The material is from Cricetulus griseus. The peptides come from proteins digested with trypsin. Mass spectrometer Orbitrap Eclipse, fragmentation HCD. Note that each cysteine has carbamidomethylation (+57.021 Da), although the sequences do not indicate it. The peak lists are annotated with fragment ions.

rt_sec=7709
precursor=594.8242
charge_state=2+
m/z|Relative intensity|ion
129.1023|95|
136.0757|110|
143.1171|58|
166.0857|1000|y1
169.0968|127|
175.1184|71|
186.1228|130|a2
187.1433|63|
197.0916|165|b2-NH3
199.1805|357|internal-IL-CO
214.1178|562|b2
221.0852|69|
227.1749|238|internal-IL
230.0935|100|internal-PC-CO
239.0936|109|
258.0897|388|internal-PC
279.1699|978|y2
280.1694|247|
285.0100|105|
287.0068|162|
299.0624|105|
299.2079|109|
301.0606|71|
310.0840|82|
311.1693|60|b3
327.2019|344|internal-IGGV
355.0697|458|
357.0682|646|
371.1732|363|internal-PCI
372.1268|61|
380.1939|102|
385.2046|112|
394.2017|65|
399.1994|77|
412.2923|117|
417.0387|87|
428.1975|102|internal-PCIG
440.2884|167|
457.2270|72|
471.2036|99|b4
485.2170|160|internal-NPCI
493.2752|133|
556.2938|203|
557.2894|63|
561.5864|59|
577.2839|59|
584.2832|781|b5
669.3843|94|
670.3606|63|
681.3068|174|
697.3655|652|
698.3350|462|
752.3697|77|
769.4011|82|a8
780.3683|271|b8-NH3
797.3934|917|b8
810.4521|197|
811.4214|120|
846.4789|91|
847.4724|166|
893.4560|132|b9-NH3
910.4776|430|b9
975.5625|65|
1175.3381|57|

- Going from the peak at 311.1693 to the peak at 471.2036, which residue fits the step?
  Gap 160.0343: cysteine (C) with carbamidomethylation, residue mass 160.0306.

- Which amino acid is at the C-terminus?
  F = phenylalanine.

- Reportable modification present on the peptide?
  No modification to report.

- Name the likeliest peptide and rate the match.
  1) VNPCIGGVILF (confident)